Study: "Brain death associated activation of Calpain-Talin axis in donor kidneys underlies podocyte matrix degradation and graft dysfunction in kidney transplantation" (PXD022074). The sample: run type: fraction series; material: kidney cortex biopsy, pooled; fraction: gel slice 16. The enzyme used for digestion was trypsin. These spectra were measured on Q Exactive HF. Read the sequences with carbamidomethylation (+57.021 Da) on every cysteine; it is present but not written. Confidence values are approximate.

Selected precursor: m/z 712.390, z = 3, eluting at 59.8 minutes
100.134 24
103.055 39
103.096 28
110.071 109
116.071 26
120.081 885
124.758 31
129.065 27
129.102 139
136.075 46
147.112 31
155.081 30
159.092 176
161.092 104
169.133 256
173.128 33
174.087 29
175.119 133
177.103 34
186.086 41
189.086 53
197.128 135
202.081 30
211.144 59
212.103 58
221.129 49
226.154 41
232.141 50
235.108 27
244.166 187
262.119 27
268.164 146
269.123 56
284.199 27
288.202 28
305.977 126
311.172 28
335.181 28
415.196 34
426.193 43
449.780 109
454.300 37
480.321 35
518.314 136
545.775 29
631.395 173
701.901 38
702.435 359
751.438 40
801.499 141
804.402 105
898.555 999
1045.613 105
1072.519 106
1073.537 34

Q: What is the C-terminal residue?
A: R, arginine.

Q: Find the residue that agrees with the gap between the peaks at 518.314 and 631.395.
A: gap=113.081; residue=leucine or isoleucine (L/I); residue mass=113.084

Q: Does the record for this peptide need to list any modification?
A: No, there is none to report.

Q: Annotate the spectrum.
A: 175.119 = y1, 288.202 = y2, 518.314 = y4, 631.395 = y5, 702.435 = y6, 801.499 = y7, 898.555 = y8, 449.780 = y8++, 1045.613 = y9, 189.086 = b2, 804.402 = b8, 545.775 = b11++, 1072.519 = b11-H2O, 161.092 = a2, 169.133 = PV-CO internal, 186.086 = NA internal, 197.128 = PV internal, 268.164 = PVA internal, 284.199 = VAI internal, 480.321 = PVAIV internal, 120.081 = imm F

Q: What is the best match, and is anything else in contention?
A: TSTGKETVNATFPVAIVMLR - almost certain, 99%